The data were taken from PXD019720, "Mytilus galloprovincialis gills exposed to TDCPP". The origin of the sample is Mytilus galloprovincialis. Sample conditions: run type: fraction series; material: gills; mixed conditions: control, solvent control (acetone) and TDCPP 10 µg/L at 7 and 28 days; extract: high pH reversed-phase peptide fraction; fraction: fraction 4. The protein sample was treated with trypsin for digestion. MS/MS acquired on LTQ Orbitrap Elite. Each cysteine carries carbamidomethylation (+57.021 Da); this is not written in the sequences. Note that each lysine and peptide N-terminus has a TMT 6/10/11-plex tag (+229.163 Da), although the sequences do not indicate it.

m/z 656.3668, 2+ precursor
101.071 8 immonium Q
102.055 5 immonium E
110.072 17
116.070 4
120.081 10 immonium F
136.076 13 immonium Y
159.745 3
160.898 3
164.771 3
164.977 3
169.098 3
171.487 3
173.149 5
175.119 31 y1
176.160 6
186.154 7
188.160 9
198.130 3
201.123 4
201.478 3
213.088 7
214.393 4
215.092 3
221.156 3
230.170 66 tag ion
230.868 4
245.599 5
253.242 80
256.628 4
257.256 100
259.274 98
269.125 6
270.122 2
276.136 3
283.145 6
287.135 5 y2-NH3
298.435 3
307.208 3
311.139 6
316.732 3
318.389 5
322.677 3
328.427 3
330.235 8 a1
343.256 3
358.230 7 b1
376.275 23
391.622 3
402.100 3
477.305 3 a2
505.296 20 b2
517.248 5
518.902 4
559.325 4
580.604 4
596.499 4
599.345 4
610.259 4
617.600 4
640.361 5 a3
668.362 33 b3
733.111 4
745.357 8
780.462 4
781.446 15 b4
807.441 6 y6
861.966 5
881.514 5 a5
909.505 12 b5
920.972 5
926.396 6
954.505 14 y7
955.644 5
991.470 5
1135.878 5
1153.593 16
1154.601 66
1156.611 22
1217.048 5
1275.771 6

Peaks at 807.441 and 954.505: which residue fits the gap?
Spacing 147.064 -> phenylalanine (F), residue mass 147.068.

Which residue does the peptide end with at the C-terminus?
Arginine, R.

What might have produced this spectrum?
{"QFYIQVER": 0.95}

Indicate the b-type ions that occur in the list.
b1, b2, b3, b4 and b5.

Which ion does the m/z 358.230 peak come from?
Peak m/z 358.230 -> b1: the first residue (Q), charge 1+.

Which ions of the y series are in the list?
y1, y6 and y7.